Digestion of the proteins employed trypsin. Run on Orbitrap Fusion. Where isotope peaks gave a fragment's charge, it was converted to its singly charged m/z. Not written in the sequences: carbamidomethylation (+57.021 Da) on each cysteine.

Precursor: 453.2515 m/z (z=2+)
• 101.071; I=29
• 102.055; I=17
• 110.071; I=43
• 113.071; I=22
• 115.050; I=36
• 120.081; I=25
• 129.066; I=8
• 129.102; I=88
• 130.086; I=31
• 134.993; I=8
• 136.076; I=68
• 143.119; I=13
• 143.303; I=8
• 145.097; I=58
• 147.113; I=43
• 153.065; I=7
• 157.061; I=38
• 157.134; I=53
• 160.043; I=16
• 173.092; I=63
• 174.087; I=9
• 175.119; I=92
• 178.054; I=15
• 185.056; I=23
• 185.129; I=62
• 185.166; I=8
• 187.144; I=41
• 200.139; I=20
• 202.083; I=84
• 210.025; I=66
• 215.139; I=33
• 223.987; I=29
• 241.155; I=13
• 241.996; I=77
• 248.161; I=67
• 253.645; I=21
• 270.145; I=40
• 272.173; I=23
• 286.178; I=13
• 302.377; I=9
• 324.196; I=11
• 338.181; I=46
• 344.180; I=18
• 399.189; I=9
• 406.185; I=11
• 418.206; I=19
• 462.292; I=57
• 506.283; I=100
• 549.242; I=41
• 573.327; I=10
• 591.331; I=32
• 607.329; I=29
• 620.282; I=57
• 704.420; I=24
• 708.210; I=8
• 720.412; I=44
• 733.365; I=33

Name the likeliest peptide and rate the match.
* SNLETITK	very high

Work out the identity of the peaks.
Imm-E = 102.055, y1-H2O = 129.102, y1-NH3 = 130.086, y1 = 147.113, a2 = 174.087, b2-NH3 = 185.056, b2 = 202.083, y2 = 248.161, y4 = 462.292, y5-H2O = 573.327, y5 = 591.331, y6 = 704.420

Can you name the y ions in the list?
y1, y2, y4, y5 and y6.

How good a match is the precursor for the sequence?
Theoretical m/z = 453.2506, thus error = +2.1 ppm.